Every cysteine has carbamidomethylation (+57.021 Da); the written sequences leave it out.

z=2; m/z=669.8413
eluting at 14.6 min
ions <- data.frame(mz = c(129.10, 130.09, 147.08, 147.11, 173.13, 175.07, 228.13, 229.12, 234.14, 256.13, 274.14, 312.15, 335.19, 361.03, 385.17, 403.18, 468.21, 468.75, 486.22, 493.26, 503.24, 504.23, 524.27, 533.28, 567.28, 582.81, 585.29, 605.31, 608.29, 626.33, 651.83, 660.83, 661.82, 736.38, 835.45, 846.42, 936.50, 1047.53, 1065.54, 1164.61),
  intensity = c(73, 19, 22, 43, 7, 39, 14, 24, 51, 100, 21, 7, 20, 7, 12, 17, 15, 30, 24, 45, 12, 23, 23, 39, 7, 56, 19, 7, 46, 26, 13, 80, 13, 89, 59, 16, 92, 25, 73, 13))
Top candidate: SSVETVKDSATSK (confidence 0.99)
Calculated monoisotopic mass: 1337.6674 Da | Precursor error: +0.5 ppm | Cleavages seen: 11 of 12 | Organism: Nasonia vitripennis | Observed mass: 1337.668 Da
Fragment assignments:
m/z 147.11: y1+
m/z 234.14: y2+
m/z 335.19: y3+
m/z 493.26: y5+
m/z 608.29: y6+
m/z 736.38: y7+
m/z 835.45: y8+
m/z 936.50: y9+
m/z 468.75: y9++
m/z 1065.54: y10+
m/z 533.28: y10++
m/z 1164.61: y11+
m/z 582.81: y11++
m/z 626.33: y12++
m/z 175.07: b2+
m/z 274.14: b3+
m/z 403.18: b4+
m/z 504.23: b5+
m/z 846.42: b8+
m/z 129.10: y1-H2O+
m/z 130.09: y1-NH3+
m/z 1047.53: y10-H2O+
m/z 524.27: y10-H2O++
m/z 256.13: b3-H2O+
m/z 385.17: b4-H2O+
m/z 486.22: b5-H2O+
m/z 585.29: b6-H2O+
m/z 147.08: a2+
m/z 660.83: prec-H2O++
m/z 229.12: int. VE

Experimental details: Taxon: Nasonia vitripennis. Cleavage enzyme: trypsin. Mass spectrometer: Q Exactive HF.